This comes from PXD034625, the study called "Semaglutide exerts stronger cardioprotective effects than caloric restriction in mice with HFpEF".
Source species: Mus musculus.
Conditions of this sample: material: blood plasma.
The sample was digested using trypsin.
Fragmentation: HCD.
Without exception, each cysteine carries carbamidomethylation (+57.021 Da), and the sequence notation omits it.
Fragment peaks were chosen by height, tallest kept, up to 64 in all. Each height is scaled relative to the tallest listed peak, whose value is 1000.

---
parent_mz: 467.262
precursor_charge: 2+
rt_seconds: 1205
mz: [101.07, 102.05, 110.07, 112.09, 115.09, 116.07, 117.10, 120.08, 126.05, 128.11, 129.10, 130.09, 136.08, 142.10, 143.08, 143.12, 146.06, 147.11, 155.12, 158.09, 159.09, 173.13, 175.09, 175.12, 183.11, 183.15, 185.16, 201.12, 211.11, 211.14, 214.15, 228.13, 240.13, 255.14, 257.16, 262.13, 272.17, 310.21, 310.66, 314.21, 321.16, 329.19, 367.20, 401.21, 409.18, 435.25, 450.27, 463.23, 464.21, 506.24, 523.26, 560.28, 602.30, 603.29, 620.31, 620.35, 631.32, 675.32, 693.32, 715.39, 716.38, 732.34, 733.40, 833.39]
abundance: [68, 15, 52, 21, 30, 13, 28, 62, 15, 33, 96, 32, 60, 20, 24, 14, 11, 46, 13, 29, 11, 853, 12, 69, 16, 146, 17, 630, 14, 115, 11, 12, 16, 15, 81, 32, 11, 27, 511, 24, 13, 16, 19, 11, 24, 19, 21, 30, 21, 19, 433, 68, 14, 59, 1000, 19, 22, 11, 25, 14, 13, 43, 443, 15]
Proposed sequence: TVLPPD[Dehydrated]GPR (confidence 90%)
Matched intensity: 80% | Precursor neutral mass: 932.509 Da
Explained peaks: R-17 immonium (112.09); y1-17 (158.09); a2 (173.13); y1 (175.12); b2-18 (183.11); int(LP-28) (183.15); b2 (201.12); int(LP) (211.14); y2-17 (255.14); y5^2+ (262.13); y2 (272.17); int(VLP) (310.21); y6^2+ (310.66); b3 (314.21); y3 (329.19); y7^2+ (367.20); y4-17 (409.18); y5-17 (506.24); y5 (523.26); y6-18 (602.30); y6-17 (603.29); y6 (620.31); y7-18 (715.39); y7-17 (716.38); y7 (733.40)